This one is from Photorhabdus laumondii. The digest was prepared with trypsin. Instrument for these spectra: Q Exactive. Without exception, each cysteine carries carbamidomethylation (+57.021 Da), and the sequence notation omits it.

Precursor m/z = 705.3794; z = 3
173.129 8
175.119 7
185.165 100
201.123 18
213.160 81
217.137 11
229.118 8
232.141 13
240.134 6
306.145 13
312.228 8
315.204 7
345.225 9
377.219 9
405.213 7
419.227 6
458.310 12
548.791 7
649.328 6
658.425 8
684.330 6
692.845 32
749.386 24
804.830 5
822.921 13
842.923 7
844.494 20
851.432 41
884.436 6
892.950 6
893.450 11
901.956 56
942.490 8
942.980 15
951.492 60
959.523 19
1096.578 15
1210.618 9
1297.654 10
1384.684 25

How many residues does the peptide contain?
It has 20 residues.

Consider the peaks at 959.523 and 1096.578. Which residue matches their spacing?
The spacing comes out at 137.055. That corresponds to histidine (H), residue mass 137.059.

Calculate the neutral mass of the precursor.
2113.116 Da = 3 × (m/z − 1.00728).

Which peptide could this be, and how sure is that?
LVVTGFISSNHDGETVLLGR
Est. probability: 99%

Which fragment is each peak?
173.129  internal VT-CO
175.119  y1
185.165  a2
201.123  internal VT
213.160  b2
232.141  y2
306.145  internal TGF
312.228  b3
345.225  y3
405.213  internal VTGF
419.227  internal TGFI
458.310  y4
548.791  y10++
649.328  y12++
658.425  y6
684.330  y13-NH3++
692.845  y13++
749.386  y14++
822.921  y15++
842.923  y16-NH3++
844.494  y8
851.432  y16++
892.950  y17-H2O++
893.450  y17-NH3++
901.956  y17++
942.490  y9-NH3
942.980  y18-NH3++
951.492  y18++
959.523  y9
1096.578  y10
1210.618  y11
1297.654  y12
1384.684  y13

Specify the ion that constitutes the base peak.
The peak at m/z 185.165 is the ion a2, which here means the first 2 residues (LV), charge 1+, minus CO.